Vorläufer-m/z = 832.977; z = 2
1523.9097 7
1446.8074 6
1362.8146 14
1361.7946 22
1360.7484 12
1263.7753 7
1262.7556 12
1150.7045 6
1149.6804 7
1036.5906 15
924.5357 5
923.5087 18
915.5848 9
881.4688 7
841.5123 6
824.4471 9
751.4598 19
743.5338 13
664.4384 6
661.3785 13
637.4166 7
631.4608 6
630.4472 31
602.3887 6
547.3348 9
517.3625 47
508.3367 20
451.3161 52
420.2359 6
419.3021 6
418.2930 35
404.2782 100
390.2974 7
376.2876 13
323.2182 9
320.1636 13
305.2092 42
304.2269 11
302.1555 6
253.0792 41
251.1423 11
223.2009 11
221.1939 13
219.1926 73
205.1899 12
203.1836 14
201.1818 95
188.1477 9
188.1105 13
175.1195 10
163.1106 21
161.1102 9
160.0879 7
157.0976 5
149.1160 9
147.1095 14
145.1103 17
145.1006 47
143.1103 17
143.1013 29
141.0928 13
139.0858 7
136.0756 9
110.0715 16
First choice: [+304.2054]-LENYGFSVK[+304.2054]
ID confidence: 0.80
Annotated peaks:
imm. Y	136.08
cleaved tag	305.21
a1	390.30
b1	418.29
y1	451.32
b2	547.33
y3	637.42
b3	661.38
b4	824.45
y5	841.51
b5	881.47

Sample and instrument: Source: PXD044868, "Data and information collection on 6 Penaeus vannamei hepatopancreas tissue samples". Taxonomy: Penaeus vannamei. Recorded for this sample: material: hepatopancreas; treatment: white spot syndrome virus infection; time: 12 h post infection. The digestion used trypsin. For these measurements the instrument was Q Exactive HF.